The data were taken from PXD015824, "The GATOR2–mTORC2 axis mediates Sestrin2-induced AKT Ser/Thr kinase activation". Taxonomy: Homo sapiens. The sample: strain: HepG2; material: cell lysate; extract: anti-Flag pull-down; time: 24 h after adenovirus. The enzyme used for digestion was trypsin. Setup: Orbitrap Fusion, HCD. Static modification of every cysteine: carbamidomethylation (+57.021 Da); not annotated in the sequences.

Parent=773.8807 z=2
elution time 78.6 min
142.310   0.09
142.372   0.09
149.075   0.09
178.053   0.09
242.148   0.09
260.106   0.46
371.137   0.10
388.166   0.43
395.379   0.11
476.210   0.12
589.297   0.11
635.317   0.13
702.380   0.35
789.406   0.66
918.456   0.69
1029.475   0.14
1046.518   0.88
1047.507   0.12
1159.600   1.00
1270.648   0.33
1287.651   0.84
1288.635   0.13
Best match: MQQLQESLLRDEG
Reliability: 99%
Formula: C63H107N19O24S | Intensity explained: 89% | Backbone bonds with an ion: 8 of 12 | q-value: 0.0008 | Protein match: Sestrin-2 (SESN2, P58004) | Residues: 265-277 | Termini: one end was not made by the enzyme | Order taken from the database: M1-Q2, R10-G13
Assignments:
142.310   0.09 <unknown>
142.372   0.09 <unknown>
149.075   0.09 <unknown>
178.053   0.09 <unknown>
242.148   0.09 <unknown>
260.106   0.46 <b2>
371.137   0.10 <b3-NH3>
388.166   0.43 <b3>
395.379   0.11 <unknown>
476.210   0.12 <y4>
589.297   0.11 <y5>
635.317   0.13 <y11-H2O++>
702.380   0.35 <y6>
789.406   0.66 <y7>
918.456   0.69 <y8>
1029.475   0.14 <y9-NH3>
1046.518   0.88 <y9>
1047.507   0.12 <unknown>
1159.600   1.00 <y10>
1270.648   0.33 <y11-NH3>
1287.651   0.84 <y11>
1288.635   0.13 <unknown>